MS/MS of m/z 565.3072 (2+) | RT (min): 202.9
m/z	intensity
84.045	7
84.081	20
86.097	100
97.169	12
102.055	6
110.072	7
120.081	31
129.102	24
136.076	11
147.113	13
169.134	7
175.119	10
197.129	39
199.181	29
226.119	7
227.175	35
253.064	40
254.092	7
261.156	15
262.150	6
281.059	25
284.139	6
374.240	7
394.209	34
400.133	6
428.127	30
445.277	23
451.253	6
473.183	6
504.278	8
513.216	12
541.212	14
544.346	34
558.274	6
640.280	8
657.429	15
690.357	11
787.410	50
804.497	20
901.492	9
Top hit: C[+125.0477]PFIVALNK
Match probability: 0.99
Modified residues: N-ethylmaleimide on C1 | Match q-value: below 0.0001 | Neutral mass: 1128.600 Da
Identified fragments: 86.097 immonium L/I, 544.346 y5, 120.081 immonium F, 129.102 y1-H2O, 445.277 y4, 84.081 immonium K-NH3, 804.497 y7, 261.156 y2, 657.429 y6, 147.113 y1, 374.240 y3, 473.183 b3

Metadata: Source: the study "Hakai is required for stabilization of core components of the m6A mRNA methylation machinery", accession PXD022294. Taxonomy: Drosophila melanogaster. Sample conditions: strain: S2R+; material: cells; genotype: control knockdown (lacZ dsRNA). The sample was digested using trypsin. Which instrument and fragmentation? Q Exactive Plus and HCD.